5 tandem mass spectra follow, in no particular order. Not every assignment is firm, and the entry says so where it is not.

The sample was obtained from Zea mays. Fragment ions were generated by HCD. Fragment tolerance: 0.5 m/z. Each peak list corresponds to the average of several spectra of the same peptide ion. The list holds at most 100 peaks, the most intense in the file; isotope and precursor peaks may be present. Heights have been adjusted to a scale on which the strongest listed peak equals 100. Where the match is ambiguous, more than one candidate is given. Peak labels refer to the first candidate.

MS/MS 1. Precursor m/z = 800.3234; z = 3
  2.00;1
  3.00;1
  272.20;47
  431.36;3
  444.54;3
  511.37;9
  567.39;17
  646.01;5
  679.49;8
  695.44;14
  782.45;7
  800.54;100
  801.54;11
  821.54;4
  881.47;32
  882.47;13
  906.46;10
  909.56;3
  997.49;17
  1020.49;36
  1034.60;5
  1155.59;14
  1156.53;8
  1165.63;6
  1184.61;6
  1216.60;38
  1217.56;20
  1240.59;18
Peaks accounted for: y7 = 695.44, y9 +EG = 881.47, y12 +GYD = 1216.60, b10 = 906.46, b12 +GG = 1020.49, b14 +YG = 1240.59, y3-NH3 = 272.20, b13-H2O = 1165.63, a13 = 1155.59, y9 iso1 = 882.47, y12 iso1 = 1217.56
ID: GGRDEYGGGGGGYGYDEGEGYGGGR, probable
PTMs: none; Calculated monoisotopic mass: 2397.9483 Da

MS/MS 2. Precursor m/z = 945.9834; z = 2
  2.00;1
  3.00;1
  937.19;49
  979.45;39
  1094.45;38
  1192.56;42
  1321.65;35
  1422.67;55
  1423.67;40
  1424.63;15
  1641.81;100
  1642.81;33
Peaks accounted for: y10 = 1192.56, y11 +E = 1321.65, y12 +T = 1422.67, parent-H2O++ = 937.19, y12 iso1 = 1423.67
ID: HLAFTEVDSTEIPLYR, uncertain

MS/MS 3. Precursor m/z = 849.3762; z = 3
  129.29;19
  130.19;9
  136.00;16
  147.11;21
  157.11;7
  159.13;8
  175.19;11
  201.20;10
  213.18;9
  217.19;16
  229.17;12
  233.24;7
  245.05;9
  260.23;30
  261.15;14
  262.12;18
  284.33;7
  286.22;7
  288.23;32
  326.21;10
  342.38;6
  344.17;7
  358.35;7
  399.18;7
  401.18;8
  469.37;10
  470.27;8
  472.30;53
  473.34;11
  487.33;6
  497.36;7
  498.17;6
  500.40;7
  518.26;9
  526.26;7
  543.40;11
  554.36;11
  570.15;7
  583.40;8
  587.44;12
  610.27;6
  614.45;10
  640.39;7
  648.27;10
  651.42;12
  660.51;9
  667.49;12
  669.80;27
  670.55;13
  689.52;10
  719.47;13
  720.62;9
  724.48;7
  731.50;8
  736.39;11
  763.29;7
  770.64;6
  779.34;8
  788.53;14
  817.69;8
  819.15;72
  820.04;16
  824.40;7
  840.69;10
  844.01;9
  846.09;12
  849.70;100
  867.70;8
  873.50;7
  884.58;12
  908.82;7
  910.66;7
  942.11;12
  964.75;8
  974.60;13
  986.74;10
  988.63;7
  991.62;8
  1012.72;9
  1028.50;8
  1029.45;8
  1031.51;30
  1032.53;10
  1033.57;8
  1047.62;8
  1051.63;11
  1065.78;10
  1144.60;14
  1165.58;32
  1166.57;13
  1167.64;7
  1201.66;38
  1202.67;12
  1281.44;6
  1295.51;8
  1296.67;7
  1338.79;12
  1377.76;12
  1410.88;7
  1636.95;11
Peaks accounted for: y1 +K = 147.11, y2 +I = 260.23, y4 +PD = 472.30, y5 +D = 587.44, y8 +GND = 873.50, y12 = 1295.51, y12++ = 648.27, y14++ +PF = 770.64, y15 +P = 1636.95, y15++ = 819.15, y16++ +M = 884.58, y17++ +D = 942.11, y18++ +V = 991.62, b2 +FN = 262.12, b7 = 779.34, b2-NH3 = 245.05, y4 iso1 = 473.34, y12 iso1 = 1296.67
ID: FNSSEVDMPPFGHDLGNDDPDIK, secure
PTMs: none; Calculated monoisotopic mass: 2545.1067 Da

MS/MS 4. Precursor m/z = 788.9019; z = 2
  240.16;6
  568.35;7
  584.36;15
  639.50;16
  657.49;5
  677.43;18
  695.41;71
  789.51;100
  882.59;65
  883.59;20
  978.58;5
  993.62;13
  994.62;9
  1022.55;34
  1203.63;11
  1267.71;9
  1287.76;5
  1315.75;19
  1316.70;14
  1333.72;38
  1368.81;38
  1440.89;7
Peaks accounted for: y8 = 882.59, y11 +EQQ = 1267.71, y12 +T = 1368.81, b6 = 695.41, b9 +PET = 1022.55, b12 +PTL = 1333.72, y6-NH3 = 639.50, y9-NH3 = 993.62, b6-H2O = 677.43, b11-NH3 = 1203.63, b12-H2O = 1315.75, y8 iso1 = 883.59, y9-NH3 iso1 = 994.62
ID: HATEQQPETPTLPK, probable
PTMs: none; Calculated monoisotopic mass: 1575.7893 Da

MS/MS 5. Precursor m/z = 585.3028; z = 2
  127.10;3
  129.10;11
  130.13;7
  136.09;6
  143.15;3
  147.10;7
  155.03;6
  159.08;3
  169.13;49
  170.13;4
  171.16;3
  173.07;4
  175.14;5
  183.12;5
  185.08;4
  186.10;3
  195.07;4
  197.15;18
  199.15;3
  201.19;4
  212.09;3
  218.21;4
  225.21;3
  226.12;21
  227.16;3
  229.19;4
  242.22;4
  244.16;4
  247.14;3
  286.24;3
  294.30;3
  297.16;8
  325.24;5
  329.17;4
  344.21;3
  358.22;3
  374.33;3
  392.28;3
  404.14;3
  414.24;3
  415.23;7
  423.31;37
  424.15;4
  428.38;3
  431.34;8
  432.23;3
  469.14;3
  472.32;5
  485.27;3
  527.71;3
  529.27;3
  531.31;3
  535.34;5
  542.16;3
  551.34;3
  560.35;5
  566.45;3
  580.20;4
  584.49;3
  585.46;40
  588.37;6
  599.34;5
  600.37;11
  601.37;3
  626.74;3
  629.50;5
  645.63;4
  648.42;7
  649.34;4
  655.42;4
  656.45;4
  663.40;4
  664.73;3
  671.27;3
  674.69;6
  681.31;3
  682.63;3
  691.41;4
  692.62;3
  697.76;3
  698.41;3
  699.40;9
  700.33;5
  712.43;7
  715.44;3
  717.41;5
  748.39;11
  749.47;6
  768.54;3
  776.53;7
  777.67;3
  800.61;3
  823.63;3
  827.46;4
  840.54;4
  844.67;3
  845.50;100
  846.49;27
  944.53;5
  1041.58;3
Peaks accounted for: y1 +K = 147.10, y2 +A = 218.21, y4 +GV = 374.33, y5 +G = 431.34, y6 +E = 560.35, y7 +M = 691.41, y8 +G = 748.39, y9 +P = 845.50, y9++ = 423.31, y10 +V = 944.53, y11 +P = 1041.58, b2 +GA = 129.10, b3 +P = 226.12, b4 +V = 325.24, y2-NH3 = 201.19, y9-H2O = 827.46, a4 = 297.16, y5 iso1 = 432.23, y8 iso1 = 749.47, y9 iso1 = 846.49
ID: GAPVPGMEGGVAK, secure
PTMs: none; Calculated monoisotopic mass: 1168.5910 Da